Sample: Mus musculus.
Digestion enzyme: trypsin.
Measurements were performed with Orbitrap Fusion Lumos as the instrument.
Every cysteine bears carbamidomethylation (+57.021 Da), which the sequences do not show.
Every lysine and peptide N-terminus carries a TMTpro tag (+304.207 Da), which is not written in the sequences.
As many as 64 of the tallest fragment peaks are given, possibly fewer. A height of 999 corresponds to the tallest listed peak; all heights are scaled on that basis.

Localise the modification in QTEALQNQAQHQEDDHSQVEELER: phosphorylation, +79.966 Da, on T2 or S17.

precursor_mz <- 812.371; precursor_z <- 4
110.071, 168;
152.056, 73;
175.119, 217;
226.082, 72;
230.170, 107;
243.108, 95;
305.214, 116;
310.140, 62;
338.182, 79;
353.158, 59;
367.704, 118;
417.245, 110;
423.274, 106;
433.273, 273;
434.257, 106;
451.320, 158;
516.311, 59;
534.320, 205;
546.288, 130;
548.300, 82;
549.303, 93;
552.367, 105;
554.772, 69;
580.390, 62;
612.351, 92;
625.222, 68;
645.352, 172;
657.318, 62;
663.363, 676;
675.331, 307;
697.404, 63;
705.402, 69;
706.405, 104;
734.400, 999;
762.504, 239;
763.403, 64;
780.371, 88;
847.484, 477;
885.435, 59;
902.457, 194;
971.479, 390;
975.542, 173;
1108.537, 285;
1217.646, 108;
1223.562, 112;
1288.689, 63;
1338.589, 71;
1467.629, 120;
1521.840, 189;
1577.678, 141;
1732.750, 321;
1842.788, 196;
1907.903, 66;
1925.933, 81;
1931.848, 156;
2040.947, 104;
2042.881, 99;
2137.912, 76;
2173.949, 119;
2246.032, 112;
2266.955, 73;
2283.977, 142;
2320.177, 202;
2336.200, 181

Modified at S17: QTEALQNQAQHQEDDHS(ph)QVEELER. Placement on S17 fits b3 at 663.363, b4 at 734.400 and b5 at 847.484; placement on T2 does not.

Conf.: secure
Labelled peaks: 175.12 y1, 417.25 y3, 546.29 y4, 675.33 y5, 902.46 y7, 433.27 b1, 534.32 b2, 663.36 b3, 734.40 b4, 847.48 b5, 975.54 b6, 1217.65 b8, 1288.69 b9, 1925.93 b14, 2040.95 b15, 657.32 y5-H2O, 885.44 y7-NH3, 971.48 y8-H3PO4, 1108.54 y9-H3PO4, 554.77 y9-H3PO4++, 1223.56 y10-H3PO4, 1338.59 y11-H3PO4, 1467.63 y12-H3PO4, 1732.75 y14-H3PO4, 1931.85 y16-H3PO4, 2173.95 y18-H3PO4, 516.31 b2-H2O, 645.35 b3-H2O, 1907.90 b14-H2O, 706.41 a4, 243.11 QN internal, 110.07 imm. H, 305.21 cleaved tag